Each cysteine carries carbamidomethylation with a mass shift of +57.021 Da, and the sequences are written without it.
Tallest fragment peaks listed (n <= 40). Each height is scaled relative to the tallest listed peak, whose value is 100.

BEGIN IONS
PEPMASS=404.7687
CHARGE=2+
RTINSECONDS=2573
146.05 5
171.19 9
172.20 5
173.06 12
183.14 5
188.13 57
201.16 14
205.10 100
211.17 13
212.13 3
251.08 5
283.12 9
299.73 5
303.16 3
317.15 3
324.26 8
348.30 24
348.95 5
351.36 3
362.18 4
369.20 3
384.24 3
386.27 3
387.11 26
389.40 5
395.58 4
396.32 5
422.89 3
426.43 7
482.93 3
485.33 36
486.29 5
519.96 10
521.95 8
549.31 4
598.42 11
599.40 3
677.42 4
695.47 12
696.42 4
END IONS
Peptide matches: {"IPIPQKL": "98%"}
Modifications: none | Chemical formula: C39H69N9O9 | Theoretical neutral mass: 807.5218 Da | Bonds covered: 5 of 6 | From protein: Complement C1r subcomponent (C1R, P00736) | Species: Homo sapiens | Neutral mass: 807.523 Da | Stretches of unproven order: P4-Q5
Fragment ions: 183.14 = a(2), 211.17 = b(2), 299.73 = y(5)(2+), 324.26 = b(3), 348.30 = y(6)(2+), 485.33 = y(4), 486.29 = y(4) 13C, 549.31 = b(5), 598.42 = y(5), 599.40 = y(5) 13C, 677.42 = b(6), 695.47 = y(6), 696.42 = y(6) 13C

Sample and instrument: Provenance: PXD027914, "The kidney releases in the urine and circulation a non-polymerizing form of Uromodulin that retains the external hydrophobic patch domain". This one is from Homo sapiens. The proteins were cleaved with chymotrypsin. How were the ions fragmented? By CID. The fragment scans are low resolution (about ±0.5 m/z).